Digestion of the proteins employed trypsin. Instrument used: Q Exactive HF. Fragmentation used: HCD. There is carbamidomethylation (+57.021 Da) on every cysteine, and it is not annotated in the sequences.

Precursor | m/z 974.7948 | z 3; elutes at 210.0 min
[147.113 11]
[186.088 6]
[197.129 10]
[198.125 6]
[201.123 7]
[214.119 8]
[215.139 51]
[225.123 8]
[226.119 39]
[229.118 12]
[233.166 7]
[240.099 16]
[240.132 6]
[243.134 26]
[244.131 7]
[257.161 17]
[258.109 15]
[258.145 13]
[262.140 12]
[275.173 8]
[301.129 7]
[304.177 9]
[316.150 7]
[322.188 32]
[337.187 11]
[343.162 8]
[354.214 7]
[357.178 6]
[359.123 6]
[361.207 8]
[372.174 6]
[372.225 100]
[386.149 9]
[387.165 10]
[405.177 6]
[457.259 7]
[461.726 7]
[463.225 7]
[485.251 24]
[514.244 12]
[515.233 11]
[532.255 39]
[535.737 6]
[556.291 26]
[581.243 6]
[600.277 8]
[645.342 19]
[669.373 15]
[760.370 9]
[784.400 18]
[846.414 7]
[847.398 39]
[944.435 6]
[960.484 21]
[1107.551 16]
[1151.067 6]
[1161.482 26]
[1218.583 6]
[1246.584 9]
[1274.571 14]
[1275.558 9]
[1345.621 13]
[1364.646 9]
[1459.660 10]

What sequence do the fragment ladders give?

Neutral mass 2921.363 Da (precursor m/z 974.7948, 3+).

y ladder as read from the C-terminus, with water plus a proton (19.018) as the base:
y1 147.113: +128.095 = K
y2 275.173: +128.060 = Q
y3 372.225: +97.052 = P
y4 532.255: +160.030 = C(+57.02)
y5 645.342: +113.087 = L/I
y6 760.370: +115.028 = D
y7 847.398: +87.028 = S
y8 960.484: +113.086 = L/I
y9 1107.551: +147.067 = F
y11 1364.646: +257.095 = perhaps C(+57.02) + P, or E + Q (order unknown)
The whole peptide (MH+) lies 1557.72 above the last y ion, matching an open gap

b ladder (N-terminus first), start = proton (1.007):
b? 322.188: +321.181 = an open gap
b? 485.251: +163.063 = Y
b? 556.291: +71.040 = A
b? 669.373: +113.082 = L/I
b? 784.400: +115.027 = D
b? 944.435: +160.035 = C(+57.02)
b? 1161.482: +217.047 = perhaps C(+57.02) + G (order unknown)
b? 1274.571: +113.089 = L/I
b? 1345.621: +71.050 = A
b? 1459.660: +114.039 = perhaps N, or G + G

From b 1459.660, y 1364.646 and the neutral mass: 99.07 = V

These steps get as far as [321.181]YALDC[217.047]LA[114.039]V[257.095]FLSDLCPQK, leaving the gaps open. Leu and Ile weigh the same, so both are written L.

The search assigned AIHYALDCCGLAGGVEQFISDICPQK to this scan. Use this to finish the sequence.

Gap 321.181 -> AIH (321.180)
Gap 217.047 -> C(cam)G (217.052)
Gap 114.039 -> GG (114.043)
Gap 257.095 -> EQ (257.101)
Peptide mass: 2921.351 Da (calculated).

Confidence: 0.99
Annotated peaks:
  372.225 y3
  532.255 y4
  226.119 internal PQ
  847.398 y7
  322.188 b3
  1161.482 b10
  556.291 b5
  485.251 b4
  960.484 y8
  645.342 y5
  784.400 b7
  257.161 y2-H2O
  1107.551 y9
  240.099 internal EQ-H2O
  258.109 internal EQ
  669.373 b6
  1274.571 b11
  258.145 y2-NH3
  1345.621 b12
  229.118 internal LD
  514.244 y4-H2O
  147.113 y1
  515.233 y4-NH3
  1459.660 b14
  387.165 internal EQF-H2O
  1364.646 y11
  386.149 internal CPQ
  760.370 y6
  304.177 b3-H2O
  275.173 y2
  214.119 internal GGV
  343.162 internal GGVE
  354.214 y3-H2O
  201.123 internal IS
  301.129 internal HY
  316.150 internal ISD
  457.259 a4
  357.178 internal VEQ
  944.435 b8
  198.125 internal PQ-CO
  372.174 y6-NH3 2+
  581.243 b10 2+
  405.177 internal EQF
  1218.583 y10-NH3
  186.088 internal AGG